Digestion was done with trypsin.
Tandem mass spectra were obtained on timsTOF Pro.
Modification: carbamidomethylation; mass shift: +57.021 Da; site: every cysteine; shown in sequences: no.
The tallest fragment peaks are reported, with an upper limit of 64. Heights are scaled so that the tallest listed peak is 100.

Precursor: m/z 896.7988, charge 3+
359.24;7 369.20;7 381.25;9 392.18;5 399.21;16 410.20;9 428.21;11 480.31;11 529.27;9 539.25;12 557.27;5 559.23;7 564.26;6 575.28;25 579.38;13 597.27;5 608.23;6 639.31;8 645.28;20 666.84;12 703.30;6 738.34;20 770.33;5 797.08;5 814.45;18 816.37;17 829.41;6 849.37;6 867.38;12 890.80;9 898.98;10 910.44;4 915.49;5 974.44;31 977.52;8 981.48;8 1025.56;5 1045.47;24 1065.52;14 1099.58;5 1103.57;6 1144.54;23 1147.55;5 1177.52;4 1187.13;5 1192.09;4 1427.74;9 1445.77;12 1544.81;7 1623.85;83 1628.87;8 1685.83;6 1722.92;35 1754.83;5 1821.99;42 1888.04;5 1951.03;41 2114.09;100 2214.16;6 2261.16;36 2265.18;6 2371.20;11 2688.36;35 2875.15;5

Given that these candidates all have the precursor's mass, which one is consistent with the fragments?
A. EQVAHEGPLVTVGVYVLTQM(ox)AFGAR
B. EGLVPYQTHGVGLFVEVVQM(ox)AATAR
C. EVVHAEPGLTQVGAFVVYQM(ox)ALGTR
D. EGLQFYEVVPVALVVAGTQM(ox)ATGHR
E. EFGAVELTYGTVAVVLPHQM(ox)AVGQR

D
The b and y ion matches total 3 for A, 0 for B, 1 for C, 19 for D and 0 for E.

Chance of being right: 99%
Fragment annotation:
* 369.20 = y3
* 381.25 = internal PVAL
* 392.18 = internal YEV
* 410.20 = b4-H2O
* 428.21 = b4
* 480.31 = internal PVALV
* 557.27 = b5-H2O
* 564.26 = y11-NH3²⁺
* 575.28 = b5
* 579.38 = internal PVALVV
* 738.34 = b6
* 797.08 = y22³⁺
* 816.37 = y7
* 849.37 = b7-H2O
* 867.38 = b7
* 890.80 = precursor-H2O³⁺
* 910.44 = y9-CH4SO
* 974.44 = y9
* 981.48 = y10-CH4SO
* 1045.47 = y10
* 1065.52 = b9
* 1144.54 = y11
* 1427.74 = y14
* 1445.77 = b13
* 1544.81 = b14
* 1623.85 = y16
* 1722.92 = y17
* 1821.99 = y18
* 1951.03 = y19
* 2114.09 = y20
* 2261.16 = y21
* 2371.20 = y22-H2O
* 2688.36 = precursor